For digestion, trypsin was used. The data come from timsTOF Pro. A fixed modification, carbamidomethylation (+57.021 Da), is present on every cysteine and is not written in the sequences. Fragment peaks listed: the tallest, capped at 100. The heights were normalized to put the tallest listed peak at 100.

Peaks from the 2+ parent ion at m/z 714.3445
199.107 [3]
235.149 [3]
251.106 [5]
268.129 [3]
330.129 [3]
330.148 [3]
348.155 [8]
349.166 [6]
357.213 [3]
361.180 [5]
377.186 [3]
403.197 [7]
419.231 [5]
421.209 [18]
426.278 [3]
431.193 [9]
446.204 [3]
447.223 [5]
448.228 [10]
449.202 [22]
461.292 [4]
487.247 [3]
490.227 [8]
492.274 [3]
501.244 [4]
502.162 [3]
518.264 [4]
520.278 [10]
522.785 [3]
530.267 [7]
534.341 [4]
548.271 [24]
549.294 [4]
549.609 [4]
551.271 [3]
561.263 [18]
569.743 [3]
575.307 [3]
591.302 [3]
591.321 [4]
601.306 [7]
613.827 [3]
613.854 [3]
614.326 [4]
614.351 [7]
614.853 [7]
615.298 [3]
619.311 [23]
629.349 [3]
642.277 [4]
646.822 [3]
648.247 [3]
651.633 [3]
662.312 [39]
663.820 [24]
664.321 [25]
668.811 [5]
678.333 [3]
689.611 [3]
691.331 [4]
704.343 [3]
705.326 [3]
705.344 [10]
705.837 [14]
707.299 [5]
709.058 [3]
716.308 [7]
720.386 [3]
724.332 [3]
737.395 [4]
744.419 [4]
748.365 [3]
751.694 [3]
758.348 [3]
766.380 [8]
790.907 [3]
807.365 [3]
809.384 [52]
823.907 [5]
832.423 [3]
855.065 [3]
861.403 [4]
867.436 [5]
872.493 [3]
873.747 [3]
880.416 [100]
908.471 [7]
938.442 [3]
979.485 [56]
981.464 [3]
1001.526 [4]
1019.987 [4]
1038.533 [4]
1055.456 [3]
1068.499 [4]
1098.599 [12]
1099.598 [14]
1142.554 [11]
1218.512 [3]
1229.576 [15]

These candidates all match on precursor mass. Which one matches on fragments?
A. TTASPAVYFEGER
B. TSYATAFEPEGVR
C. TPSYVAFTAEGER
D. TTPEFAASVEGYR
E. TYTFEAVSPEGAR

C - TPSYVAFTAEGER.

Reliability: confident, 99%
Peak assignments:
m/z 199.107: b2
m/z 268.129: b3-H2O
m/z 330.148: PSY-H2O internal
m/z 348.155: PSY internal
m/z 361.180: y3
m/z 419.231: VAFT internal
m/z 421.209: a4
m/z 431.193: b4-H2O
m/z 447.223: PSYV internal
m/z 449.202: b4
m/z 490.227: y4
m/z 518.264: PSYVA internal
m/z 520.278: a5
m/z 530.267: b5-H2O
m/z 548.271: b5
m/z 561.263: y5
m/z 601.306: b6-H2O
m/z 615.298: y11^2
m/z 619.311: b6
m/z 662.312: y6
m/z 663.820: y12^2
m/z 664.321: y12^2 iso1
m/z 705.344: parent-H2O^2
m/z 705.837: parent-NH3^2
m/z 748.365: b7-H2O
m/z 766.380: b7
m/z 809.384: y7
m/z 867.436: b8
m/z 880.416: y8
m/z 979.485: y9
m/z 1142.554: y10
m/z 1229.576: y11